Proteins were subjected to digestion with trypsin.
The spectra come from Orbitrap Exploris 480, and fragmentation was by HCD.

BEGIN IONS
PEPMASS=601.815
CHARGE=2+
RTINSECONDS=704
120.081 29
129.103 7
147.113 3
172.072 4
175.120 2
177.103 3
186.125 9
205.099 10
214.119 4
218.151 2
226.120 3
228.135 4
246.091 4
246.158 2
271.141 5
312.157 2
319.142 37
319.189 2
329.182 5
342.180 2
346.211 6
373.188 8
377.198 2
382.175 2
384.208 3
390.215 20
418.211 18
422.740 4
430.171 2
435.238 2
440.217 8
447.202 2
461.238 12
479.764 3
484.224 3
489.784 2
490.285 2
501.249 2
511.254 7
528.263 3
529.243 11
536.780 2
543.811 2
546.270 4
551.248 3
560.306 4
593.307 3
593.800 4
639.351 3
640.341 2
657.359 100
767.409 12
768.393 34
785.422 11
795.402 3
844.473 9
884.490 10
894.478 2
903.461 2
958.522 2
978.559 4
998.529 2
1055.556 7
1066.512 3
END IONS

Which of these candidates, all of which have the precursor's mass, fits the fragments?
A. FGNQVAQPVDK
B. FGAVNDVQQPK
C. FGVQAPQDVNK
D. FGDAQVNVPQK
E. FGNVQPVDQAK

Answer: E
How many b and y ions match? 10 for A, 4 for B, 4 for C, 4 for D and 15 for E.

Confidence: 0.99
What each peak is: imm. F at 120.081; y1-H2O at 129.103; y1 at 147.113; int(GN) at 172.072; a2 at 177.103; int(NV-CO) at 186.125; b2 at 205.099; int(NV) at 214.119; y2 at 218.151; int(QP) at 226.120; int(VQ) at 228.135; int(GNV) at 271.141; int(PVD) at 312.157; b3 at 319.142; y6^2 at 329.182; int(NVQ) at 342.180; y3 at 346.211; y7-H2O^2 at 384.208; a4 at 390.215; b4 at 418.211; int(QPVD) at 440.217; y4 at 461.238; int(PVDQA) at 511.254; b5-H2O at 528.263; b5-NH3 at 529.243; b5 at 546.270; y5 at 560.306; p-NH3^2 at 593.307; y6-H2O at 639.351; y6 at 657.359; y7-H2O at 767.409; y7-NH3 at 768.393; y7 at 785.422; y8 at 884.490; y9 at 998.529; y10 at 1055.556